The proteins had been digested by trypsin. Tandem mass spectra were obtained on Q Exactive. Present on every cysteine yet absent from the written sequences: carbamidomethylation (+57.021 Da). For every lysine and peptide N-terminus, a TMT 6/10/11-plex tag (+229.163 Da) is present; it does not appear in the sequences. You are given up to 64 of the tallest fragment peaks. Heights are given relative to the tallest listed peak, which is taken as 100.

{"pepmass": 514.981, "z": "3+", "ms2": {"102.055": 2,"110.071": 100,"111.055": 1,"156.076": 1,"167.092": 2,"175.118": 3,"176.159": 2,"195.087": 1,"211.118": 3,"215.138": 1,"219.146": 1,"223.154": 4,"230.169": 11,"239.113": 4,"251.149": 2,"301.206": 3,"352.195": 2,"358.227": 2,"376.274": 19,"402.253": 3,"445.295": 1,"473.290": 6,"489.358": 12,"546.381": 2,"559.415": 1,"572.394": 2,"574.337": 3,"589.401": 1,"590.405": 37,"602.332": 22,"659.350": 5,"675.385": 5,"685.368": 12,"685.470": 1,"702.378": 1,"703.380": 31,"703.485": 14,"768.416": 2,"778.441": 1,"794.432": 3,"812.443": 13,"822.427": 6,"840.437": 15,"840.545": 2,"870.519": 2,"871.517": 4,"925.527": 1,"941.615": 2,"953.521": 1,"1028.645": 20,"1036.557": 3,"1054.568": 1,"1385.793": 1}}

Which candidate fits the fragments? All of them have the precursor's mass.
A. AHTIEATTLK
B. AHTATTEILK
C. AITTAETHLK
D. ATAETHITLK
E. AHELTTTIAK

ATAETHITLK, candidate D. The counts of b and y ions that match are 6 for A, 5 for B, 4 for C, 13 for D and 2 for E.

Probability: 99%
What each peak is: 102.055 [E immonium], 110.071 [H immonium], 211.118 [TH-28 internal], 215.138 [IT internal], 223.154 [HI-28 internal], 230.169 [whole tag], 239.113 [TH internal], 251.149 [HI internal], 301.206 [b1], 352.195 [THI internal], 376.274 [y1], 402.253 [b2], 445.295 [a3], 473.290 [b3], 489.358 [y2], 572.394 [y3-18], 574.337 [a4], 590.405 [y3], 602.332 [b4], 675.385 [a5], 685.368 [b5-18], 703.380 [b5], 703.485 [y4], 812.443 [a6], 822.427 [b6-18], 840.437 [b6], 840.545 [y5], 925.527 [a7], 953.521 [b7], 1036.557 [b8-18], 1054.568 [b8]